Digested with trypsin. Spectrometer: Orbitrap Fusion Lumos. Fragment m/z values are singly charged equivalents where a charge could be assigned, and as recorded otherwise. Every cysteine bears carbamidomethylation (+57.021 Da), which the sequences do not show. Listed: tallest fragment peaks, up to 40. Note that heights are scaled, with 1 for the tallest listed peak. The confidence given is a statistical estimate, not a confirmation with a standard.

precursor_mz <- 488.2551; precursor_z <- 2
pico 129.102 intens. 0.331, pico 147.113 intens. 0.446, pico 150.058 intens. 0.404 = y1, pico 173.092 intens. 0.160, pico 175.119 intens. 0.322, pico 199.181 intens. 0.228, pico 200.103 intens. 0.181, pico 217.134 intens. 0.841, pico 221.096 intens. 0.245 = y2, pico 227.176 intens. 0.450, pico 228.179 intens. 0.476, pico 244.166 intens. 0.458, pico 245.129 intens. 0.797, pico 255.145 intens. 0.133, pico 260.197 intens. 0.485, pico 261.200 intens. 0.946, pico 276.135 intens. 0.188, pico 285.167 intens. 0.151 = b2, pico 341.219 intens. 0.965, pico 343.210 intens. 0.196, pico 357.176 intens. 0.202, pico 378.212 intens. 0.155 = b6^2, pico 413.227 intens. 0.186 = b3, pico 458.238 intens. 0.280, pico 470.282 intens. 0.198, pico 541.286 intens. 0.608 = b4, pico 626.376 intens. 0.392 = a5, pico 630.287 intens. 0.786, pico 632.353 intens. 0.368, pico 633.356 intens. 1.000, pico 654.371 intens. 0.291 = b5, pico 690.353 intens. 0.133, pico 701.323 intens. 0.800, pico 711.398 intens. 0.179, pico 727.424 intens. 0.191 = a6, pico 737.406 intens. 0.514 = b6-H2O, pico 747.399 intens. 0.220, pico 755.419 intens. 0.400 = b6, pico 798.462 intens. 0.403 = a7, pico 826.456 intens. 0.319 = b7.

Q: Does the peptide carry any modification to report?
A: None to report.

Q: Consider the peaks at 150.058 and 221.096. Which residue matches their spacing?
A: The two peaks differ by 71.038; this matches alanine (A), residue mass 71.037.

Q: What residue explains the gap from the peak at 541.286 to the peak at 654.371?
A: The gap comes to 113.085. The residue that fits is leucine or isoleucine (L/I), residue mass 113.084.

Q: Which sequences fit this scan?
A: RQQQLTAM, probability 0.99

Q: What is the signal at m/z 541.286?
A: The ion b4 accounts for m/z 541.286: the first 4 residues (RQQQ), charge 1+.

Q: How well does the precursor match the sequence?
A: Referenced to the computed m/z of 488.2557, the error is -1.1 ppm.

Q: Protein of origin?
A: Myosin-11 (MYH11, P35749, Homo sapiens), residues 809 to 816 (not unique: other genes encoding it, 3).